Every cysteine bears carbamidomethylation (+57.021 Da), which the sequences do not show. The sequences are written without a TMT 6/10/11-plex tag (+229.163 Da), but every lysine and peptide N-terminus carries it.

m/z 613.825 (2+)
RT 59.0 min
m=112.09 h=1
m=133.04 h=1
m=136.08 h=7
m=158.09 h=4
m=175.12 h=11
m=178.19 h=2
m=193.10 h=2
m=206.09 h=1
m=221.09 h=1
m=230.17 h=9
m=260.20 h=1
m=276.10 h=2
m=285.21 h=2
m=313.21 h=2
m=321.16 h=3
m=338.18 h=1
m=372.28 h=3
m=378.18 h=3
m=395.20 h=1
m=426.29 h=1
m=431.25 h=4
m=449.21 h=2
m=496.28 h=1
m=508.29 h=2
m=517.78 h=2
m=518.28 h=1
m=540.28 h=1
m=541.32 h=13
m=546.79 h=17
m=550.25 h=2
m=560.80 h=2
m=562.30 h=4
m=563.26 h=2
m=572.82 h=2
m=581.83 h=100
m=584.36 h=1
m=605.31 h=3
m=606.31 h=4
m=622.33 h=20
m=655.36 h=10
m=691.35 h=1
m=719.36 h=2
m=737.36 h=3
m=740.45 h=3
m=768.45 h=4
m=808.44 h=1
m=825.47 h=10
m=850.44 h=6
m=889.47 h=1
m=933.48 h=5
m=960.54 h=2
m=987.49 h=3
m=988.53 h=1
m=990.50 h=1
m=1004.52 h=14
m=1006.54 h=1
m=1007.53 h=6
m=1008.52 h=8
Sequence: M(+15.99)LDNLGYR, probability 99%
Modifications: oxidation on M1; Molecular formula: C50[13C]4H88N13[15N]O16S; Explained intensity: 66%; Backbone bonds with an ion: 7 of 7; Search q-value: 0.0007; Residues the ladder does not order: none
Annotation: 112.09 [immonium R-NH3], 136.08 [immonium Y], 158.09 [y1-NH3], 175.12 [y1], 230.17 [cleaved tag], 321.16 [y2-NH3], 338.18 [y2], 378.18 [y3-NH3], 395.20 [y3], 426.29 [b2-CH4SO], 508.29 [y4], 541.32 [b3-CH4SO], 581.83 [precursor-CH4SO++], 622.33 [y5], 655.36 [b4-CH4SO], 719.36 [b4], 737.36 [y6], 768.45 [b5-CH4SO], 825.47 [b6-CH4SO], 850.44 [y7], 889.47 [b6], 988.53 [b7-CH4SO]

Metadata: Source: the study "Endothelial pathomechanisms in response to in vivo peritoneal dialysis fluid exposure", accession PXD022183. The sample was obtained from Homo sapiens. Protease for the digest: trypsin. The instrument in this experiment was Q Exactive; ions were fragmented by HCD.